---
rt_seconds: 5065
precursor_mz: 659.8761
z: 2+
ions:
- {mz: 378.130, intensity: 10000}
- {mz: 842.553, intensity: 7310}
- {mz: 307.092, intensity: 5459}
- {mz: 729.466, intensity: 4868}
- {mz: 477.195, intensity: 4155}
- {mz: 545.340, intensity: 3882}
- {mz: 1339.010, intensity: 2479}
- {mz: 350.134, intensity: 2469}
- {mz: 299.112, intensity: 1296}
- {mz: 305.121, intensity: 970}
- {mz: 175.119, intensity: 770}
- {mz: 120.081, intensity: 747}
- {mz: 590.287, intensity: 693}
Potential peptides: {"[Formyl]-YDAVIALGTVIR": "probable, 90%"}
Modifications: formylation on the N-terminus
Molecular formula: C60H99N15O18
Calculated monoisotopic mass: 1317.7293 Da
Precursor error: +6.4 ppm
Matched intensity: 88%
Bonds covered: 6 of 11
Residues whose order the peaks leave open: Y1-D2, A6-L7, G8-I11
Marked peaks: 175.119 -> y1 +R | 545.340 -> y5 | 729.466 -> y7 +AL | 842.553 -> y8 +I | 307.092 -> b2 +[Formyl]-YD | 378.130 -> b3 +A | 477.195 -> b4 +V | 590.287 -> b5 +I | 350.134 -> a3

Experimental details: Proteins were cut into peptides with trypsin. Fragmentation type: HCD.